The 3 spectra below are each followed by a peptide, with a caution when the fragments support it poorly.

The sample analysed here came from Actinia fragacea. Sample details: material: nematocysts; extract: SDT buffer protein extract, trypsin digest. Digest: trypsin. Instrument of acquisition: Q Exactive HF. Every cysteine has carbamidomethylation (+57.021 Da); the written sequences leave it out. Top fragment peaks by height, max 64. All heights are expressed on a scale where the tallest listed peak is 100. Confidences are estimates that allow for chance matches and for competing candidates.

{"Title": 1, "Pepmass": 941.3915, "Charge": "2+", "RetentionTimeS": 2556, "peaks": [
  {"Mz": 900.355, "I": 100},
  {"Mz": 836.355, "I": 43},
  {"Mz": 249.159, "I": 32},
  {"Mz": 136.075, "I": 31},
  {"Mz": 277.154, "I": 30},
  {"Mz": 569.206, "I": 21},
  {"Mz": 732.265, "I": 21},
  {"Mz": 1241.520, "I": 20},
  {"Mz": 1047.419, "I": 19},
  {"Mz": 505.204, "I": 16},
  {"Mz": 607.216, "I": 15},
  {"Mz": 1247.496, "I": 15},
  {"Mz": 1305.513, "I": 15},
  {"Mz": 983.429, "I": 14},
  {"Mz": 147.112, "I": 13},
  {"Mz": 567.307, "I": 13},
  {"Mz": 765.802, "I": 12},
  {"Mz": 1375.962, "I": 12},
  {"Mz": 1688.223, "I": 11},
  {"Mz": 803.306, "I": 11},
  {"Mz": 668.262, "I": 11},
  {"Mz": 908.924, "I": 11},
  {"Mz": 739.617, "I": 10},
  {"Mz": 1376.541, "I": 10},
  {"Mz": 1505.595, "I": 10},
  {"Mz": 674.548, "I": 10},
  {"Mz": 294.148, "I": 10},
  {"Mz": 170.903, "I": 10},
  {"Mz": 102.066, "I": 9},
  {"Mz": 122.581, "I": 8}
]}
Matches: {"IYNDAGNSFPAYCDM[Oxidation]K": 0.75}
Peak labels: 900.355: y7; 836.355: y7-CH4SO; 249.159: a2; 136.075: imm(Y); 277.154: b2; 569.206: y4; 732.265: y5; 1241.520: y11-CH4SO; 1047.419: y8; 505.204: y4-CH4SO; 607.216: int(PAYCD); 1305.513: y11; 983.429: y8-CH4SO; 147.112: y1; 803.306: y6; 1376.541: y12; 294.148: y2

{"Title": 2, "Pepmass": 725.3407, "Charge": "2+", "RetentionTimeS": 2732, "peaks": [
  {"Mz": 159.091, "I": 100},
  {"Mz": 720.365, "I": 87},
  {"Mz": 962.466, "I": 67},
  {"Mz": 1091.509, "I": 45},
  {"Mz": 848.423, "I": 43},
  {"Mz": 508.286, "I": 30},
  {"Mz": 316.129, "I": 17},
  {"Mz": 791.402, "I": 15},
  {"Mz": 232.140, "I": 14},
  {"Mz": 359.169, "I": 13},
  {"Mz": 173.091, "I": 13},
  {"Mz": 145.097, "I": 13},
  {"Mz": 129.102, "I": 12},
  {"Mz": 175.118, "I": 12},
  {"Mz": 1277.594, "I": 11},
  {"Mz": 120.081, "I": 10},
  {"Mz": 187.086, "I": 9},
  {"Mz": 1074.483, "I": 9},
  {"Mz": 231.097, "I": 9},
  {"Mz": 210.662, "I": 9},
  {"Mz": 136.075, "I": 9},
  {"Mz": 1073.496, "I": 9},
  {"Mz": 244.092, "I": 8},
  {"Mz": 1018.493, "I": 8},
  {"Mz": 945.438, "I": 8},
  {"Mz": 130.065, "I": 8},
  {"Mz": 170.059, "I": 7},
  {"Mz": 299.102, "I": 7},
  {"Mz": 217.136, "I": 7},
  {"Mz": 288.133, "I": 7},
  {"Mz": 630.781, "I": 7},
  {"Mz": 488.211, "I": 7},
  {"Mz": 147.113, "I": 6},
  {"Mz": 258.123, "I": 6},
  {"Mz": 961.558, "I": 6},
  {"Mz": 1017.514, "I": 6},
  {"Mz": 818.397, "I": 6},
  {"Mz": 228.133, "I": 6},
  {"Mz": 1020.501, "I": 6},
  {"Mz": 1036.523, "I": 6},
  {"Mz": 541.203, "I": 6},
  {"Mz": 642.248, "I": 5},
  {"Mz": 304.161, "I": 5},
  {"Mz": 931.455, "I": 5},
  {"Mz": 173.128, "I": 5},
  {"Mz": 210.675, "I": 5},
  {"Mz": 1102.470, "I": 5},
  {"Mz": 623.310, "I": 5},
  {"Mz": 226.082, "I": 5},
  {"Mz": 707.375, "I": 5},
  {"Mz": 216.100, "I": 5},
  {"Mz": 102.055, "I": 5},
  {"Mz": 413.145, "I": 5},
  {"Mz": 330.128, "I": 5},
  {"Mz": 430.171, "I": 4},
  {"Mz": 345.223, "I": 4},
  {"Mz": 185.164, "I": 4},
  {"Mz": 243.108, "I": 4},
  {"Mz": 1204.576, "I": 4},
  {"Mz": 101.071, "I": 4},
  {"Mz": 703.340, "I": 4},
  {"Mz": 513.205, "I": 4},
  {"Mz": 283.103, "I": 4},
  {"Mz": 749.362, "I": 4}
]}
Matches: {"TAWENGAPDYLGR": 0.75}
Peak labels: 159.091: imm(W); 720.365: y6; 962.466: y9; 1091.509: y10; 848.423: y8; 508.286: y4; 316.129: int(WE); 791.402: y7; 232.140: y2; 359.169: b3; 173.091: b2; 145.097: a2; 175.118: y1; 1277.594: y11; 1074.483: y10-NH3; 136.075: imm(Y); 1073.496: y10-H2O; 244.092: int(EN); 945.438: y9-NH3; 288.133: int(WE-CO); 630.781: y11-NH3 2+; 488.211: b4; 258.123: int(AW); 642.248: b6-NH3; 623.310: y5; 226.082: int(EN-H2O); 102.055: imm(E); 430.171: int(WEN); 345.223: y3; 243.108: int(NGA); 703.340: y6-NH3

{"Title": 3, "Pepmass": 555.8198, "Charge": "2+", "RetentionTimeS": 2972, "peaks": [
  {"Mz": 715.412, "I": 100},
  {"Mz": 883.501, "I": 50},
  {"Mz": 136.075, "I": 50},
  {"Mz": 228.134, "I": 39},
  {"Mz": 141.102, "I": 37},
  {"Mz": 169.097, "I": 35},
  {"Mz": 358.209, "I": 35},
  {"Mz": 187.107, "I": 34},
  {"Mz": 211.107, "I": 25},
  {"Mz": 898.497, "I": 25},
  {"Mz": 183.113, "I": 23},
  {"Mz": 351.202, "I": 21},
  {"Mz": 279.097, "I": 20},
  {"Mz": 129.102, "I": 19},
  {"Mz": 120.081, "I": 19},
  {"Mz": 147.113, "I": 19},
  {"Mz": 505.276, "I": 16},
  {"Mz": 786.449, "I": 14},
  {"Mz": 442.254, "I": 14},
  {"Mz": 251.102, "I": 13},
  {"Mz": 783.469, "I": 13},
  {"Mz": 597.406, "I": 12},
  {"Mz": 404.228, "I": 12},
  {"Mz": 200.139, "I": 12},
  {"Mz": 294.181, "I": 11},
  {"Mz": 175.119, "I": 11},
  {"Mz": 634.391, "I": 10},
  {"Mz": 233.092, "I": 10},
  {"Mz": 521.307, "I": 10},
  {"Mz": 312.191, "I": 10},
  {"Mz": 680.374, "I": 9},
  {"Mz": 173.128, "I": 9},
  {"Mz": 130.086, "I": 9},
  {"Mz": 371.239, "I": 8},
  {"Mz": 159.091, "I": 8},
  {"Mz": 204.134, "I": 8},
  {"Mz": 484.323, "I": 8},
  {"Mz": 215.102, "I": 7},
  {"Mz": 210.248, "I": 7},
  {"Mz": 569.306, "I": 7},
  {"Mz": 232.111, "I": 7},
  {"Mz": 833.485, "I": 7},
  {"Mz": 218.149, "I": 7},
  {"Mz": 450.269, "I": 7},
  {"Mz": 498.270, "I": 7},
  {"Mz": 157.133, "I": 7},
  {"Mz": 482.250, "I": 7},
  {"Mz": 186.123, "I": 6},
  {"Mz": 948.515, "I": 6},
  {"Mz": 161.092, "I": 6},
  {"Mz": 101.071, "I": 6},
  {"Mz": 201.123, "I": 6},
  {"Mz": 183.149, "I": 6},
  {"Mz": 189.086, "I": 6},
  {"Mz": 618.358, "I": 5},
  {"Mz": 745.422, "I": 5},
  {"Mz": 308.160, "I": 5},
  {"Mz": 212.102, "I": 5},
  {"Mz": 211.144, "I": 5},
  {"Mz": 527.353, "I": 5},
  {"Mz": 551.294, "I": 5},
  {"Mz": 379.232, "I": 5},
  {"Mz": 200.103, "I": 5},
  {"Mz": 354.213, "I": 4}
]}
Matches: {"LNPAPLTWAK": 0.75}
Peak labels: 715.412: y6; 883.501: y8; 228.134: b2; 141.102: int(PA-CO); 169.097: int(PA); 358.209: y6 2+; 211.107: b2-NH3; 129.102: y1-H2O; 147.113: y1; 505.276: y4; 786.449: y7; 442.254: y8 2+; 404.228: y3; 200.139: a2; 294.181: int(PLT-H2O); 312.191: int(PLT); 130.086: y1-NH3; 159.091: imm(W); 569.306: int(PLTWA); 218.149: y2; 498.270: int(PLTW); 201.123: y2-NH3; 183.149: int(PL-CO); 618.358: y5; 308.160: b3-NH3; 212.102: int(NP); 211.144: int(PL); 379.232: int(PAPL)